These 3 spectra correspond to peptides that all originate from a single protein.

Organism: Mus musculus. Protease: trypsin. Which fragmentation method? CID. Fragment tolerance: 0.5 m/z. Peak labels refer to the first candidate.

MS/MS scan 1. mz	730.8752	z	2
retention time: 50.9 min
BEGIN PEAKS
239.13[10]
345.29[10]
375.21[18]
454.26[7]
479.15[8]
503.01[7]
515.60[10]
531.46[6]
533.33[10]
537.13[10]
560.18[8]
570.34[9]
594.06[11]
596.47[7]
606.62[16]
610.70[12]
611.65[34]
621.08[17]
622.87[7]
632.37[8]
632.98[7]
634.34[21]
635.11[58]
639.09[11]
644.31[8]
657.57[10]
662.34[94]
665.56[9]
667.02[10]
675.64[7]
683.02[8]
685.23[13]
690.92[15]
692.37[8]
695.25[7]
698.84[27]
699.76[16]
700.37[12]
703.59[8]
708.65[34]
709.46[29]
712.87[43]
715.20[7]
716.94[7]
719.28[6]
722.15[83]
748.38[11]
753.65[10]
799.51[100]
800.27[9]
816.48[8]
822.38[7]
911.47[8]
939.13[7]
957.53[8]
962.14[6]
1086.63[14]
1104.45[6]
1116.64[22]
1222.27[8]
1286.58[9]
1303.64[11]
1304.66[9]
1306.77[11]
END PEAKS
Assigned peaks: 345.29 is b1 | 375.21 is y3 | 533.33 is b3 | 634.34 is a4 | 644.31 is b4-18 | 662.34 is b4 | 722.15 is precursor-18^2+ | 799.51 is y7 | 911.47 is y8-17 | 957.53 is b7 | 1086.63 is b8 | 1116.64 is y10 | 1286.58 is b10
Peptide call: [+229.1629]-DTSEPPTETVR
Posterior probability: 99%
Also possible: none close

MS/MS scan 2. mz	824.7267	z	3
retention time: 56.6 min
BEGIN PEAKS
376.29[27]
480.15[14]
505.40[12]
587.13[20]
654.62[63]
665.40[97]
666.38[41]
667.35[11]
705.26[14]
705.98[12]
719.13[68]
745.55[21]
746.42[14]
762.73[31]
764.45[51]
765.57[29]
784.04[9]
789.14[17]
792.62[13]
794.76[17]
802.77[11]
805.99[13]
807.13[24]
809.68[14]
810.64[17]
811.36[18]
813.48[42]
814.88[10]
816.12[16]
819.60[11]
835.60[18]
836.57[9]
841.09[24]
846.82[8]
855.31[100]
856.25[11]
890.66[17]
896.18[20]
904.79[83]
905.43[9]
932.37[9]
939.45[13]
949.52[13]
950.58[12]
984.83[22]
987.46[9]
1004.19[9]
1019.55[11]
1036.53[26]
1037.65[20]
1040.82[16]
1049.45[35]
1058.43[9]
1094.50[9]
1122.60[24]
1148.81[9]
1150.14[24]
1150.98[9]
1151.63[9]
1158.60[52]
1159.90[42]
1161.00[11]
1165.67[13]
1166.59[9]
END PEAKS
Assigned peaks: 376.29 is y1 | 505.40 is y2 | 654.62 is b9^2+ | 665.40 is y3 | 666.38 is y3 M+1 | 719.13 is b10^2+ | 762.73 is b11^2+ | 764.45 is y4 | 765.57 is y4 M+1 | 819.60 is b12^2+ | 835.60 is y5 | 836.57 is y5 M+1 | 855.31 is b13^2+ | 904.79 is b14^2+ | 949.52 is y6 | 984.83 is b15^2+ | 1019.55 is y7-17 | 1036.53 is y7 | 1037.65 is y7 M+1 | 1049.45 is b16^2+ | 1165.67 is y8 | 1166.59 is y8 M+1
Peptide call: [+229.1629]-RNPSNC[+57.0215]YGEESNAVC[+57.0215]EK[+229.1629]
Posterior probability: 99%
Also possible: none close

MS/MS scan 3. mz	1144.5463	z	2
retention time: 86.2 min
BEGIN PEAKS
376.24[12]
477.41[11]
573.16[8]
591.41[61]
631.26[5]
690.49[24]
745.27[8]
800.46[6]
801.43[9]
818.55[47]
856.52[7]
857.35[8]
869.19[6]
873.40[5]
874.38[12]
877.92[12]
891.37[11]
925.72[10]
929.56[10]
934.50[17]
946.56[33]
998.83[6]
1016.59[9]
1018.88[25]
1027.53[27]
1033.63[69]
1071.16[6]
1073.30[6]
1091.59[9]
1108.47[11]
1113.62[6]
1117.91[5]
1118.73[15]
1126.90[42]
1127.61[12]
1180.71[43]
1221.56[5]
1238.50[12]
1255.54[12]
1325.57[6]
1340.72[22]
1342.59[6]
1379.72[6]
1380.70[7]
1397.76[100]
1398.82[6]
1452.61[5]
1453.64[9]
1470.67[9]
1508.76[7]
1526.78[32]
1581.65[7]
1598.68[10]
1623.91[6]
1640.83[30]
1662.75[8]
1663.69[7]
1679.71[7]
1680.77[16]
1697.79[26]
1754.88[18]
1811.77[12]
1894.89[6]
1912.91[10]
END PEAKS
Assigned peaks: 376.24 is y1 | 477.41 is y2 | 591.41 is y3 | 631.26 is b6-17 | 690.49 is y4 | 745.27 is b7-17 | 800.46 is y5-18 | 801.43 is y5-17 | 818.55 is y5 | 869.19 is y13-18^2+ | 873.40 is b8-18 | 874.38 is b8-17 | 877.92 is y13^2+ | 891.37 is b8 | 925.72 is y14-18^2+ | 929.56 is y6-17 | 934.50 is y14^2+ | 946.56 is y6 | 1016.59 is y7-17 | 1027.53 is y16^2+ | 1033.63 is y7 | 1071.16 is y17^2+ | 1108.47 is b10 | 1180.71 is y8 | 1238.50 is b11-17 | 1255.54 is b11 | 1325.57 is b12-17 | 1340.72 is y9 | 1342.59 is b12 | 1379.72 is y10-18 | 1380.70 is y10-17 | 1397.76 is y10 | 1398.82 is y10 M+1 | 1452.61 is b13-18 | 1453.64 is b13-17 | 1470.67 is b13 | 1508.76 is y11-18 | 1526.78 is y11 | 1581.65 is b14-17 | 1598.68 is b14 | 1623.91 is y12-17 | 1640.83 is y12 | 1679.71 is b15-18 | 1680.77 is b15-17 | 1697.79 is b15 | 1754.88 is y13 | 1811.77 is b16 | 1894.89 is b17-18 | 1912.91 is b17
Peptide call: FSGELNNEGC[+57.0215]FSQQVNTK[+229.1629]
Posterior probability: 99%
Also possible: none close

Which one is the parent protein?
Alpha-2-macroglobulin (A2M, Q7SIH1, Bos taurus).